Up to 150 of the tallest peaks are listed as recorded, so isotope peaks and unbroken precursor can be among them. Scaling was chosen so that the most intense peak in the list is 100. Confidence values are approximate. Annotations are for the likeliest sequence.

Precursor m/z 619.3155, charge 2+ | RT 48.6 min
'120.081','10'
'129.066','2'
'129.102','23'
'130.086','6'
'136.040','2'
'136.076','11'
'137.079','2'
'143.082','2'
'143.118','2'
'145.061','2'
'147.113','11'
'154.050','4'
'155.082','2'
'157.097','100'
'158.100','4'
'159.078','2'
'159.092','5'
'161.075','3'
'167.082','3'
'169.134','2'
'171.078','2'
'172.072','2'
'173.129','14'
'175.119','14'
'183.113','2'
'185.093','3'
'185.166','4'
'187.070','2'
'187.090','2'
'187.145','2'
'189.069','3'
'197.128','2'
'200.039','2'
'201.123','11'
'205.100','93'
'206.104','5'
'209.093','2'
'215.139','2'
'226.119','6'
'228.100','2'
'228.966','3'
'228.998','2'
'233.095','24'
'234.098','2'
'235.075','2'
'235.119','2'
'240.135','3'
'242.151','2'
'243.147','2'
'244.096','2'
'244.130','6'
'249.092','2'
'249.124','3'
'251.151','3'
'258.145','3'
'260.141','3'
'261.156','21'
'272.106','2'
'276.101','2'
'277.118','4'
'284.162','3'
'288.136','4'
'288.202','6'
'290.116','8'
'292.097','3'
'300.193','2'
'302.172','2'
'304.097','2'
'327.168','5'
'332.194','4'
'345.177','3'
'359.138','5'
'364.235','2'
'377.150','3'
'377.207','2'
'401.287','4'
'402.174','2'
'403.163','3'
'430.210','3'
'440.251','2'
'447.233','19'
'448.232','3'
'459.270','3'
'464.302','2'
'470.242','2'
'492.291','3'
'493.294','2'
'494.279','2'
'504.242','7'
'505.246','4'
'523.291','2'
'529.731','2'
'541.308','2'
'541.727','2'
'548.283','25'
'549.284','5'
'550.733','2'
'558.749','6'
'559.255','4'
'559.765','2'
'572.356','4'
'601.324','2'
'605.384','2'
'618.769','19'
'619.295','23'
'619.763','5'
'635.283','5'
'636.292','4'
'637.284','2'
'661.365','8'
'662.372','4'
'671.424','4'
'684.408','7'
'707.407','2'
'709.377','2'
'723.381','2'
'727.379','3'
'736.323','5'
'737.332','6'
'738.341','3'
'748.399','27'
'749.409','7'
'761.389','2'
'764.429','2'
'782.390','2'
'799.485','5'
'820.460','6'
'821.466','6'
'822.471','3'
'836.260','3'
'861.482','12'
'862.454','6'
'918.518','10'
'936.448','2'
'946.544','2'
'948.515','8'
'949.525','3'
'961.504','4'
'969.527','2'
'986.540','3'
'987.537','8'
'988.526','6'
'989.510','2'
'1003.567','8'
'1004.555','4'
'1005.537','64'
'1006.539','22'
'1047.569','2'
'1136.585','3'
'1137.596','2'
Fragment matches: 205.100 is a2; 1005.537 is y9; 748.399 is y6; 548.283 is y4; 233.095 is b2; 129.102 is y1-H2O; 1006.539 is y9 iso1; 261.156 is y2; 447.233 is y3; 173.129 is internal SL-CO; 861.482 is y7; 201.123 is internal SL; 147.113 is y1; 290.116 is b3; 948.515 is y8; 661.365 is y5; 749.409 is y6 iso1; 130.086 is y1-NH3; 244.130 is y2-NH3; 206.104 is a2 iso1; 549.284 is y4 iso1; 159.092 is imm W; 359.138 is b4-H2O; 288.136 is internal TW; 662.372 is y5 iso1; 377.150 is b4; 284.162 is internal SIT-H2O; 161.075 is internal MG-CO; 949.525 is y8 iso1; 345.177 is internal GSLS; 260.141 is internal TW-CO; 240.135 is internal GSL-H2O; 430.210 is y3-NH3; 189.069 is internal MG; 1136.585 is y10; 258.145 is internal GSL; 183.113 is internal SL-H2O; 302.172 is internal SIT; 276.101 is internal MGS; 145.061 is internal GS; 187.145 is internal IT-CO; 243.147 is y2-H2O; 234.098 is b2 iso1; 215.139 is internal IT; 272.106 is b3-H2O; 197.128 is internal IT-H2O; 402.174 is internal TWN; 1137.596 is y10 iso1
Putative peptide: TMGSLSITWNK
Match confidence: firm
Other candidates: none
Mods: none
Chemical formula: C54H88N14O17S
Theoretical neutral mass: 1236.6173 Da
Precursor mass error: -0.7 ppm
Explained intensity: 51%
Bond coverage: 10 of 10
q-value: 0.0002
Stretches of unproven order: none

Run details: Recorded for this sample: organism: Metallosphaera javensis and Candidatus Micrarchaeota ARM-1; material: whole cells; treatment: co-culture with symbiont ARM-1. enzyme=trypsin. Mass spectrometer Orbitrap Exploris 480, fragmentation HCD.